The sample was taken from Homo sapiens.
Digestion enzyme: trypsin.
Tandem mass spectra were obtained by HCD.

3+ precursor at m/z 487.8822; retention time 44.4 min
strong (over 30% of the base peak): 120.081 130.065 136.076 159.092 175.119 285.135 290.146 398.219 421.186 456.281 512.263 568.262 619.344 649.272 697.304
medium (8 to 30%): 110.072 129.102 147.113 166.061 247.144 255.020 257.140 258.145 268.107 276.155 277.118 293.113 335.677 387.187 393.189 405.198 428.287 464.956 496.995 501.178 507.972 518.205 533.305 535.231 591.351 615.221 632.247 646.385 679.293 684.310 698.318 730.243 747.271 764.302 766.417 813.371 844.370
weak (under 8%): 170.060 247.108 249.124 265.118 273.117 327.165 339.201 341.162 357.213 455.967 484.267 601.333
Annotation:
110.07	Imm-H
120.08	Imm-F
159.09	Imm-W
175.12	y(1)
257.14	a(2)
273.12	y(2)-NH3
285.14	b(2)
290.15	y(2)
341.16	b(5)-NH3++
398.22	b(3)
421.19	y(3)
484.27	a(4)
512.26	b(4)
518.21	y(4)-NH3
535.23	y(4)
632.25	y(5)-NH3
649.27	y(5)
747.27	y(6)-NH3
764.30	y(6)
813.37	b(6)
Proposed peptides:
#1 FHINWDNNMDR (99%)
Mods: none | Formula: C63H88N20O19S | Explained intensity: 45% | Cleavages seen: 9 of 10 | Source protein: Histone chaperone ASF1B (ASF1B, Q9NVP2) | Position in protein: 149-159 | Taxon: Homo sapiens | Observed mass: 1460.625 Da | Order taken from the database: F1-H2